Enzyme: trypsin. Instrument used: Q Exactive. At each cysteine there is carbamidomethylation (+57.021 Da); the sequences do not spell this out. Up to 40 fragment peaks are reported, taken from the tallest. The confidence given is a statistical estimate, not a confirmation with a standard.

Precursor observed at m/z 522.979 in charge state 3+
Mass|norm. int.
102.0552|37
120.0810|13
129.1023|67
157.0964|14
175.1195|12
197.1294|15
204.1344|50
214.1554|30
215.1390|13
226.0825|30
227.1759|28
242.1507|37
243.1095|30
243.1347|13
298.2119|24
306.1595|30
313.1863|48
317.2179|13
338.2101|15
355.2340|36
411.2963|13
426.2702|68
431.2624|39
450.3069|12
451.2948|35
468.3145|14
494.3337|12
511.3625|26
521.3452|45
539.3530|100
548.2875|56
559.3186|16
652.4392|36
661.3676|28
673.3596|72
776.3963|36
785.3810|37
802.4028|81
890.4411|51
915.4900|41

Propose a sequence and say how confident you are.
QLILAILENQNLGK
Match probability: 99%

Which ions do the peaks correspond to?
102.0552 (E immonium) | 129.1023 (y1-H2O) | 204.1344 (y2) | 214.1554 (a2) | 215.1390 (internal LE-CO) | 227.1759 (internal LI) | 242.1507 (b2) | 243.1095 (internal NQ) | 243.1347 (internal LE) | 298.2119 (internal ILA) | 317.2179 (y3) | 338.2101 (b3-NH3) | 355.2340 (b3) | 411.2963 (internal LILA) | 431.2624 (y4) | 450.3069 (b4-H2O) | 451.2948 (b4-NH3) | 468.3145 (b4) | 511.3625 (a5) | 521.3452 (b5-H2O) | 539.3530 (b5) | 559.3186 (y5) | 652.4392 (b6) | 673.3596 (y6) | 785.3810 (y7-NH3) | 802.4028 (y7) | 915.4900 (y8)

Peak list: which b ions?
b2, b3, b4, b5 and b6.

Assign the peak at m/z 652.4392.
At m/z 652.4392: b6, corresponding to the first 6 residues (QLILAI), charge 1+.

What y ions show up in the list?
y2, y3, y4, y5, y6, y7 and y8.